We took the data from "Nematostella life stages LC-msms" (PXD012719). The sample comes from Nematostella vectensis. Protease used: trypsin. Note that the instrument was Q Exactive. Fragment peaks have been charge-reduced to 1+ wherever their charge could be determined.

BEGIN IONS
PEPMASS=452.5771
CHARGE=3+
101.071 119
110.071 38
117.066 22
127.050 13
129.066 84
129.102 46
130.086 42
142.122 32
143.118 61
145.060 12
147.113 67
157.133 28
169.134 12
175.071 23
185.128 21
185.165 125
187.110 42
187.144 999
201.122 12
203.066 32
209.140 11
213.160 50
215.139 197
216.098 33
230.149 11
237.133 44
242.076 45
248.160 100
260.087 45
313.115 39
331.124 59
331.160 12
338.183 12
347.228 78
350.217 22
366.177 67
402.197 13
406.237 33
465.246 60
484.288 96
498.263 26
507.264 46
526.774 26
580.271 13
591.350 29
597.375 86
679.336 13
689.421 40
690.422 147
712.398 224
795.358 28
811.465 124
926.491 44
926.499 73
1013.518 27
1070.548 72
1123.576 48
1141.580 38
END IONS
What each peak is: 147.113 (y1), 248.160 (y2), 347.228 (y3), 484.288 (y4), 597.375 (y5), 712.398 (y6), 811.465 (y7), 406.237 (y7++), 926.491 (y8), 1013.518 (y9), 507.264 (y9++), 1070.548 (y10), 1141.580 (y11), 215.139 (b2), 129.102 (y1-H2O), 130.086 (y1-NH3), 230.149 (y2-H2O), 498.263 (y9-H2O++), 526.774 (y10-H2O++), 1123.576 (y11-H2O), 187.144 (a2), 101.071 (AG-CO internal), 117.066 (GS-CO internal), 127.050 (GS-H2O internal), 129.066 (AG internal), 145.060 (GS internal), 157.133 (LA-CO internal), 175.071 (SD-CO internal), 185.128 (LA internal), 201.122 (VT internal), 203.066 (SD internal), 209.140 (HV-CO internal), 216.098 (AGS internal), 237.133 (HV internal), 242.076 (GSD-H2O internal), 260.087 (GSD internal), 331.124 (AGSD internal), 338.183 (HVT internal), 350.217 (IHV internal), 366.177 (DIH internal), 465.246 (VDIH internal), 110.071 (imm H)
Best match: TLAGSDVDIHVTK 99%
Theoretical neutral mass: 1354.7092 Da
Error: +0.2 ppm
Intensity explained: 82%
Bonds covered: 11 of 12
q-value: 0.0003
Organism: Nematostella vectensis
Measured neutral mass: 1354.709 Da
Order not fixed by the main ion series: T1-L2